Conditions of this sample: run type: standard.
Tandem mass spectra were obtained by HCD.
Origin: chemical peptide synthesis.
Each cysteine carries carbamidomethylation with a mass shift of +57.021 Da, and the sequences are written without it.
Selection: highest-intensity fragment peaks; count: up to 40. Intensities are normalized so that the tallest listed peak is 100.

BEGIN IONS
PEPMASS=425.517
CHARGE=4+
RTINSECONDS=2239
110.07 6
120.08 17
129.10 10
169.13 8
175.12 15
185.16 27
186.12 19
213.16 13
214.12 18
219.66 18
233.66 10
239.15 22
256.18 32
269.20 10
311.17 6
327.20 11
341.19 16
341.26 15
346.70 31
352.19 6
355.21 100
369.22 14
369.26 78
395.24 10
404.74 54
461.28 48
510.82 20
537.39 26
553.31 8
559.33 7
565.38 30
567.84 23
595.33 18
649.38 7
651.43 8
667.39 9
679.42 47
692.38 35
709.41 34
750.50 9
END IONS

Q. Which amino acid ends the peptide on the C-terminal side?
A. R (arginine).

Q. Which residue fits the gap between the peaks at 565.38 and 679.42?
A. Observed 114.04, residue mass 114.04, matched to asparagine (N).

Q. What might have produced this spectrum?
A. VRLPVNVLVPSRPPR
P(correct): 0.99
Close rivals: -

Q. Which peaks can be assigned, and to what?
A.
b2-NH3(2+)	120.08
y1	175.12
internal VL-CO	185.16
internal VN-CO	186.12
internal VL	213.16
internal VN	214.12
b4(2+)	233.66
b2-NH3	239.15
b2	256.18
internal PVN	311.17
internal NVL	327.20
internal PSR	341.19
a3	341.26
y6-NH3(2+)	346.70
y6(2+)	355.21
y3	369.22
b3	369.26
y7(2+)	404.74
y8(2+)	461.28
y9(2+)	510.82
a5	537.39
y10-NH3(2+)	559.33
b5	565.38
y10(2+)	567.84
y5-NH3	595.33
a6	651.43
b6	679.42
y6-NH3	692.38
y6	709.41

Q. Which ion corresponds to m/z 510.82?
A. m/z: 510.82 | Ion: y9(2+) | Description: the last 9 residues (VLVPSRPPR), charge 2+

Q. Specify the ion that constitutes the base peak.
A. The signal at m/z 355.21 corresponds to y6(2+), namely the last 6 residues (PSRPPR), charge 2+.